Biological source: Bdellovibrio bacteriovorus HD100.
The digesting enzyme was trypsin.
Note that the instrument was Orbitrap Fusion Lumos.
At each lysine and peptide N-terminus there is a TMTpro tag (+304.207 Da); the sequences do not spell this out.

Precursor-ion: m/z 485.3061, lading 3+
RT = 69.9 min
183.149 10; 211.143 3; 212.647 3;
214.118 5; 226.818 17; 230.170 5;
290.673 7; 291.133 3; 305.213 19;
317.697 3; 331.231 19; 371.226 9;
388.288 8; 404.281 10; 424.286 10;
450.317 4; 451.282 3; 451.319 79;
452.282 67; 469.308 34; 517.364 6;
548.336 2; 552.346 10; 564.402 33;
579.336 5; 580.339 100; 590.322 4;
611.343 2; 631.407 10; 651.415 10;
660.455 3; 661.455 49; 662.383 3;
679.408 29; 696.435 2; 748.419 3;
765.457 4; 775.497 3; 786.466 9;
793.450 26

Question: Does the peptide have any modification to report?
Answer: Nope.

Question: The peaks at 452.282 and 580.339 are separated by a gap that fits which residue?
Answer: With a residue mass of 128.059, glutamine (Q) matches the gap of 128.057.

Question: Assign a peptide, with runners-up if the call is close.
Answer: FQVNPLK
Probability correct: 99%

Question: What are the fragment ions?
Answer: 451.319 y(1) | 564.402 y(2) | 661.455 y(3) | 331.231 y(3)²⁺ | 775.497 y(4) | 452.282 b(1) | 580.339 b(2) | 679.408 b(3) | 793.450 b(4) | 662.383 b(3)-NH3 | 424.286 a(1) | 552.346 a(2) | 651.415 a(3) | 765.457 a(4) | 183.149 PL-CO internal | 211.143 PL internal | 214.118 VN internal | 305.213 whole tag

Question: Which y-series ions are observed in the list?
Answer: y1, y2, y3 and y4.